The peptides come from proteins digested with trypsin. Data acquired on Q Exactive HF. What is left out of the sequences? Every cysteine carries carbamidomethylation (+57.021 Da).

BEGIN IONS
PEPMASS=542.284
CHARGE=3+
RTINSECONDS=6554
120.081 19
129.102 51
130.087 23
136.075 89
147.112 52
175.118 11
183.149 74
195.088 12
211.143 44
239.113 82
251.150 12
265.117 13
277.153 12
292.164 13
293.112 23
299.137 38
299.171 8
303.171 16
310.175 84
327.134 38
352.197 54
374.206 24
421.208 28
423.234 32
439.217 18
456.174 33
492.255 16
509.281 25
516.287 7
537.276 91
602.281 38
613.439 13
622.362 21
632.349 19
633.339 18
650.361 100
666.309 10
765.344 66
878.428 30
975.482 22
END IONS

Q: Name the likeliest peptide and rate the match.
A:
- THLANLPIYYEYK, probability 99%

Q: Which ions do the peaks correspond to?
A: y1-H2O = 129.102; y1-NH3 = 130.087; immonium Y = 136.075; y1 = 147.112; internal LP-CO = 183.149; internal LP = 211.143; b2 = 239.113; internal HL = 251.150; internal YE-CO = 265.117; internal IY = 277.153; y2-H2O = 292.164; internal YE = 293.112; internal YY-CO = 299.137; internal LAN = 299.171; y2 = 310.175; internal YY = 327.134; b3 = 352.197; b7 2+ = 374.206; y3-H2O = 421.208; b4 = 423.234; y3 = 439.217; internal YYE = 456.174; a5 = 509.281; b5 = 537.276; y4 = 602.281; a6 = 622.362; b6-H2O = 632.349; b6-NH3 = 633.339; b6 = 650.361; internal PIYYE = 666.309; y5 = 765.344; y6 = 878.428; y7 = 975.482